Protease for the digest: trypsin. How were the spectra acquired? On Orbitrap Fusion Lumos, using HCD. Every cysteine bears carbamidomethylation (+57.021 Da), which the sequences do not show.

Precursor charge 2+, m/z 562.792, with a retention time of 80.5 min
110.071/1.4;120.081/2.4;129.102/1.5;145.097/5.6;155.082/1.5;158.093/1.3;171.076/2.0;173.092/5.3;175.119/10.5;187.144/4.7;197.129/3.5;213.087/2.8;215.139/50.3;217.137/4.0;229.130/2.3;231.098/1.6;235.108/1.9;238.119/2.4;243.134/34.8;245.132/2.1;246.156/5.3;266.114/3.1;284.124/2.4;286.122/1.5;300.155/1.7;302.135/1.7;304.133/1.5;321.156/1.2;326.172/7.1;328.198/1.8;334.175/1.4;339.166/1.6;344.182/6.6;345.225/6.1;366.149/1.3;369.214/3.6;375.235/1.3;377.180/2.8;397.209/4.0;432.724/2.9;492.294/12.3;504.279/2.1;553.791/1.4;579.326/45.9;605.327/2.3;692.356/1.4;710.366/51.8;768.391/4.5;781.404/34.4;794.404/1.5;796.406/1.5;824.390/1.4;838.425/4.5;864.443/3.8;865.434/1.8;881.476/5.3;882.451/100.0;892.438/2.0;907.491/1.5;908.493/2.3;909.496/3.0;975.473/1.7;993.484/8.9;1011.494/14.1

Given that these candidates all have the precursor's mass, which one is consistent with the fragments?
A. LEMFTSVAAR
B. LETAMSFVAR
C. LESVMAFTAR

Answer B: LETAMSFVAR. The counts of b and y ions that match are 5 for A, 11 for B and 5 for C.

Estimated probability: 99%
Identified fragments: {"imm(F)": 120.08, "internal TA-CO": 145.10, "internal TA-H2O": 155.08, "y1-NH3": 158.09, "internal TA": 173.09, "y1": 175.12, "internal ET-H2O": 213.09, "a2": 215.14, "y2-NH3": 229.13, "internal ET": 231.10, "internal SF": 235.11, "b2": 243.13, "y2": 246.16, "internal ETA-H2O": 284.12, "internal TAM-H2O": 286.12, "internal ETA": 302.14, "internal TAM": 304.13, "b3-H2O": 326.17, "y3-NH3": 328.20, "internal SFV": 334.18, "b3": 344.18, "y3": 345.23, "internal MSF": 366.15, "b4-H2O": 397.21, "y8-H2O 2+": 432.72, "y4": 492.29, "precursor-H2O 2+": 553.79, "y5": 579.33, "y6-H2O": 692.36, "y6": 710.37, "y7": 781.40, "y8-H2O": 864.44, "y8": 882.45, "y9-H2O": 993.48, "y9": 1011.49}